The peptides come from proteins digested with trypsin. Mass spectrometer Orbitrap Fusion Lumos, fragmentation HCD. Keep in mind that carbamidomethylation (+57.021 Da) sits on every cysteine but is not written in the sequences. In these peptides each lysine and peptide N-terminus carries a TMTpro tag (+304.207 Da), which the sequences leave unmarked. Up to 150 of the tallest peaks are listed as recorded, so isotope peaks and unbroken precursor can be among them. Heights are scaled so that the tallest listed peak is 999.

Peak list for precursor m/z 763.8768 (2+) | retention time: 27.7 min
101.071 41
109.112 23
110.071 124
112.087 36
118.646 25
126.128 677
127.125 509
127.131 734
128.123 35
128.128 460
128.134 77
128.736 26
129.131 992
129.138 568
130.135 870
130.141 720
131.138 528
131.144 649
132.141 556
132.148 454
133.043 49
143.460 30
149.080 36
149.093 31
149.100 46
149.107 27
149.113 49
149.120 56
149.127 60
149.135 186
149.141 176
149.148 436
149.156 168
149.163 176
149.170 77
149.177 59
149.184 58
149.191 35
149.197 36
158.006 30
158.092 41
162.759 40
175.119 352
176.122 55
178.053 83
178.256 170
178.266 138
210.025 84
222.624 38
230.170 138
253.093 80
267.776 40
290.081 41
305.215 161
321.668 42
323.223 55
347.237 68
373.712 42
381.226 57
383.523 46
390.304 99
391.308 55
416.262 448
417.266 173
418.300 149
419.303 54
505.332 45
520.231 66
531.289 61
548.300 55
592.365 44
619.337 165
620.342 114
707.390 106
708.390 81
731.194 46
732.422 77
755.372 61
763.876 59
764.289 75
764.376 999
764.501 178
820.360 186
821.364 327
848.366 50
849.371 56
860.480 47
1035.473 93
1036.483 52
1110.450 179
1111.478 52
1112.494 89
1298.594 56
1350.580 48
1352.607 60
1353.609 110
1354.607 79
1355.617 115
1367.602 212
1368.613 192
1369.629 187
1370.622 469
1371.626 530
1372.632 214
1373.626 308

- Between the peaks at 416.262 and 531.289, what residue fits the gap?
  Here the gap is 115.027, a match for aspartate (D) with its residue mass of 115.027.

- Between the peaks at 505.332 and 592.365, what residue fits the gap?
  A gap of 87.033 fits serine (S), residue mass 87.032.

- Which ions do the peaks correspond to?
  y1 +R: 175.12
y3 +QI: 416.26
y4 +D: 531.29
y6 +CE: 820.36
b1 +L: 418.30
b2 +S: 505.33
b3 +S: 592.37
b4 +D: 707.39
b7 +CED: 1111.48
y1-NH3: 158.09
y5-H2O++: 321.67
a1: 390.30
precursor-NH3++: 755.37
precursor++: 763.88
immonium Q: 101.07
immonium R-NH3: 112.09
immonium C(cam): 133.04
tag ion: 305.22
reporter: 126.13
reporter: 127.13
reporter: 127.13
reporter: 128.12
reporter: 128.13
reporter: 128.13
reporter: 129.13
reporter: 129.14
reporter: 130.14
reporter: 130.14
reporter: 131.14
reporter: 131.14
reporter: 132.14
reporter: 132.15
y1 isotope: 176.12
a1 isotope: 391.31
y3 isotope: 417.27
b1 isotope: 419.30
b4 isotope: 708.39

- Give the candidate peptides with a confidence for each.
  LSSDCEDQIR
Estimated confidence: secure, 99%
Next best: none in contention